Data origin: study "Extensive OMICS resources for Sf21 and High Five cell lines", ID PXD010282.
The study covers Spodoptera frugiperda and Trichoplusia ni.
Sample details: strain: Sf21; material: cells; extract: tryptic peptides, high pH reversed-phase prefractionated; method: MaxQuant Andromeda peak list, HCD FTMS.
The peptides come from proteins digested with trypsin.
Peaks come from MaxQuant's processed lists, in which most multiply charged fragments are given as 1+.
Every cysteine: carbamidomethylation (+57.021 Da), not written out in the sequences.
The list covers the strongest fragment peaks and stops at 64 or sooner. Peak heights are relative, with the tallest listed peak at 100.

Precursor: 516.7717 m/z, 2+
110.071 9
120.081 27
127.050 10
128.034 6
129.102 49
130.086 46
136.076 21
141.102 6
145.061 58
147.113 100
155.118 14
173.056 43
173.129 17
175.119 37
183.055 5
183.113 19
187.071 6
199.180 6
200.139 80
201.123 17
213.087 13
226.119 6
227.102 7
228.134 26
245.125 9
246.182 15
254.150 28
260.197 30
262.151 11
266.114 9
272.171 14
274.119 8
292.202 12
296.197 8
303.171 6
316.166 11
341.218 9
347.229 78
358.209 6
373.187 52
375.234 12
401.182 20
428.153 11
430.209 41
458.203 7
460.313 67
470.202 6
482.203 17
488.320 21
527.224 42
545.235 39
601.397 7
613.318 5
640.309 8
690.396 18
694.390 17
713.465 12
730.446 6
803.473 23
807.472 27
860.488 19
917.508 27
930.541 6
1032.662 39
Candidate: DKWDILSR, 90%
Modifications: none; Calculated mass: 1031.5400 Da; Precursor mass error: -10.8 ppm; Explained intensity: 17%; Bonds covered: 5 of 7; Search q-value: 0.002; Measured neutral mass: 1031.529 Da
Peak assignments: 175.119 y1, 226.119 b2-18, 227.102 b2-17, 245.125 y2-17, 262.151 y2, 358.209 y3-17, 375.234 y3, 430.209 b3, 488.320 y4, 527.224 b4-18, 545.235 b4, 640.309 b5-18